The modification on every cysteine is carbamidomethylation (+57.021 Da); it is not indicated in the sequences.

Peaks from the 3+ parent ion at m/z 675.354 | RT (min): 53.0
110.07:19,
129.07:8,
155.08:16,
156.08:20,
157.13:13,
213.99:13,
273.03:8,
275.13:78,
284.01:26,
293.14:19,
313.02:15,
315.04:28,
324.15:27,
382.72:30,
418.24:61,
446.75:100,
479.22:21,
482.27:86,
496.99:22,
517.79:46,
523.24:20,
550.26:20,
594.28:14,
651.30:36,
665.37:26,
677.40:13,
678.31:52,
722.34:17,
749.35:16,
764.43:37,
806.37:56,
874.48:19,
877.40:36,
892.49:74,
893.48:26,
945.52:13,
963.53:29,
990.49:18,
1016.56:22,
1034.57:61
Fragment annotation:
* 110.07 = imm(H)
* 129.07 = internal-AG
* 155.08 = internal-PG
* 156.08 = y1+
* 275.13 = y2-H2O+
* 293.14 = y2+
* 324.15 = internal-WH
* 479.22 = y3+
* 550.26 = y4+
* 665.37 = b8+
* 678.31 = y6+
* 749.35 = y7+
* 764.43 = b9+
* 806.37 = y8+
* 874.48 = b11-H2O+
* 877.40 = y9+
* 892.49 = b11+
* 945.52 = b12-H2O+
* 963.53 = b12+
* 990.49 = y10+
* 1016.56 = b13-H2O+
* 1034.57 = b13+
Top candidate: SPGPLAAAVAGAALAGAGAAWHH
Match confidence: 70%
Also possible: PSGPLAAAVAGAALAGAGAAWHH, probability 30%

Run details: In terms of species, the sample is from Homo sapiens. The peptide ions were fragmented by HCD.